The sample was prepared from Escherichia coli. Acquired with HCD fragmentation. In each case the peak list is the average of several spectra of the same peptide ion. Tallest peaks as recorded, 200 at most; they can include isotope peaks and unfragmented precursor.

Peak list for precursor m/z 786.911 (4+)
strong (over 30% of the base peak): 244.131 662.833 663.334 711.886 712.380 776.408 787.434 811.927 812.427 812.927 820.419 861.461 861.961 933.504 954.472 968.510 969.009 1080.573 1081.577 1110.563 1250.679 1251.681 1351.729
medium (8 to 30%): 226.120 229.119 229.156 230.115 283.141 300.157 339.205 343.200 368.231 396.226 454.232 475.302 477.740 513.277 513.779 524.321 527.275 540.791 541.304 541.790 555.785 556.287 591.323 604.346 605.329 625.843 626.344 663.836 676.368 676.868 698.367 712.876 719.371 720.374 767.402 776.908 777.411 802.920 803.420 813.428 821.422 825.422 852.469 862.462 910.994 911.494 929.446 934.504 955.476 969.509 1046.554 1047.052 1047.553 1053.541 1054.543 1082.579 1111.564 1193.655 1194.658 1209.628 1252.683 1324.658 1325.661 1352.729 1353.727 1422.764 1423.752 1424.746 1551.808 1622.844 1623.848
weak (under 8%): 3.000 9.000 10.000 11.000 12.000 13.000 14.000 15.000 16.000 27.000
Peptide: PANLKWDEVGVDVVAEATGLFLTDETARK [99%]
Mods: none
Theoretical neutral mass: 3143.6139 Da
Explained intensity: 88%
Organism: Escherichia coli
Order not fixed by the main ion series: P1-N3, W6-D7, T26-K29
Interpreted peaks: 662.833 -> b12++, 811.927 -> y15++, 1080.573 -> y9, 812.427 -> y15++ isotope, 663.334 -> b12++ isotope, 820.419 -> y7, 861.461 -> y16++, 933.504 -> y8, 861.961 -> y16++ isotope, 1250.679 -> y11, 1081.577 -> y9 isotope, 776.408 -> y14++, 968.510 -> y18++, 1110.563 -> b10, 712.380 -> y13++ isotope, 1351.729 -> y12, 969.009 -> y18++ isotope, 954.472 -> b8, 812.927 -> y15++ 2nd isotope, 1251.681 -> y11 isotope, 711.886 -> y13++, 934.504 -> y8 isotope, 776.908 -> y14++ isotope, 283.141 -> b3, 719.371 -> y6, 1053.541 -> b9, 862.462 -> y16++ 2nd isotope, 230.115 -> ATG internal, 604.346 -> y5, 821.422 -> y7 isotope, 676.368 -> y12++, 1324.658 -> b12, 1423.752 -> y13 isotope, 1352.729 -> y12 isotope, 663.836 -> b12++ 2nd isotope, 396.226 -> b4, 1422.764 -> y13, 1111.564 -> b10 isotope, 1193.655 -> y10, 969.509 -> y18++ 2nd isotope, 712.876 -> y13++ 2nd isotope, 1082.579 -> a10, 1325.661 -> b12 isotope, 1046.554 -> y20++, 527.275 -> b9++, 1047.052 -> y20++ isotope, 955.476 -> b8 isotope, 1054.543 -> b9 isotope, 555.785 -> b10++, 911.494 -> y17++ isotope, 676.868 -> y12++ isotope, 910.994 -> y17++, 1622.844 -> y15, 777.411 -> y14++ 2nd isotope, 1047.553 -> y20++ 2nd isotope, 825.422 -> b7, 625.843 -> y11++, 1424.746 -> y13 2nd isotope, 767.402 -> y14-H2O++, 803.420 -> y15-H2O++ isotope, 1551.808 -> y14, 524.321 -> b5, 343.200 -> ATGL internal, 1623.848 -> y15 isotope, 368.231 -> a4, 1194.658 -> y10 isotope, 1209.628 -> b11, 1353.727 -> y12 2nd isotope, 626.344 -> y11++ isotope, 720.374 -> y6 isotope, 300.157 -> VAE internal, 813.428 -> y15++ 3rd isotope, 1252.683 -> y11 2nd isotope, 475.302 -> y4, 556.287 -> b10++ isotope, 802.920 -> y15-H2O++, 540.791 -> y9++, 477.740 -> b8++, 229.119 -> EV internal